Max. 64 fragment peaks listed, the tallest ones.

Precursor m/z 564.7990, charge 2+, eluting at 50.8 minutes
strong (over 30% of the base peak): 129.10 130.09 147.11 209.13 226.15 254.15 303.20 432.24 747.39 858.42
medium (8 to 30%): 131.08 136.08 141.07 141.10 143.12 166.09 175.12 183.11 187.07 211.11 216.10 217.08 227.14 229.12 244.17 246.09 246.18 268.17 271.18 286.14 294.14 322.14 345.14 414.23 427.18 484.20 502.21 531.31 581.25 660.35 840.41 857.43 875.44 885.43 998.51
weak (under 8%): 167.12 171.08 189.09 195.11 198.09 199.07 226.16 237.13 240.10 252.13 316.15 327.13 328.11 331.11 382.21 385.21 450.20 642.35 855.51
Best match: [Delta:H(2)C(2)]-NLQSEVEGVK [high, 90%]
Mods: an acetaldehyde adduct on the N-terminus
Explained intensity: 68%
Bond coverage: 9 of 9
Protein: Vesicle-associated membrane protein 8 (VAMP8, Q9BV40)
Protein positions: 15-24
Order not shown by the fragments: none
Peaks accounted for:
147.11: y1 +K
246.18: y2 +V
303.20: y3 +G
432.24: y4 +E
531.31: y5 +V
660.35: y6 +E
747.39: y7 +S
875.44: y8 +Q
141.07: b1 +[Delta:H(2)C(2)]-N
254.15: b2 +L
382.21: b3 +Q
129.10: y1-18
130.09: y1-17
414.23: y4-18
642.35: y6-18
857.43: y8-18
858.42: y8-17
581.25: b5-17
226.15: a2
187.07: int EG
189.09: int SE-28
198.09: int QS-18
199.07: int SE-18
211.11: int EV-18
216.10: int QS
217.08: int SE
229.12: int EV
286.14: int VEG
316.15: int SEV
327.13: int QSE-18
345.14: int QSE
385.21: int VEGV

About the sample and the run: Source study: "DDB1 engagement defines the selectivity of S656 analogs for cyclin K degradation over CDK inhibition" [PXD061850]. The biological source of the sample is Homo sapiens. The sample: strain: OCI-AML5; material: cells. Enzymatic digestion was performed using trypsin. The instrument was Q Exactive HF, and the fragmentation method was HCD.